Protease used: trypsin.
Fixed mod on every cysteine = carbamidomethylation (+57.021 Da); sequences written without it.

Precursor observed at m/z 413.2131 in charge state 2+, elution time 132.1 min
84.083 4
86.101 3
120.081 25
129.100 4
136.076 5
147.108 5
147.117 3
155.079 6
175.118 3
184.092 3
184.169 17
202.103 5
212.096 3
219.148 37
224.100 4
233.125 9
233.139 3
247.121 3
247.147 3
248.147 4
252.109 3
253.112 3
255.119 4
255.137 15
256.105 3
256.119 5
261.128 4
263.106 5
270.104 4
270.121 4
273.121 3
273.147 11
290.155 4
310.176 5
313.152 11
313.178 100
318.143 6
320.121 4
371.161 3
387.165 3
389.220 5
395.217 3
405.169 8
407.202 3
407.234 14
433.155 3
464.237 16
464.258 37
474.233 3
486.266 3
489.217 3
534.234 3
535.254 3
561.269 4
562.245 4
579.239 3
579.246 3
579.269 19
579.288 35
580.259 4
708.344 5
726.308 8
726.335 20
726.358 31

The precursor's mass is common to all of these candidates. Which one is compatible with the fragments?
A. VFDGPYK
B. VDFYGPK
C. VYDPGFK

Final answer: A, VFDGPYK.

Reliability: firm
Fragment annotation:
ion	m/z
K-17 immonium	84.08
F immonium	120.08
Y immonium	136.08
y1	147.12
a2	219.15
b2	247.15
y5^2	290.16
y2	310.18
y3-18	389.22
y3	407.23
y4	464.26
y5-18	561.27
y5-17	562.25
y5	579.27
y6-18	708.34
y6	726.34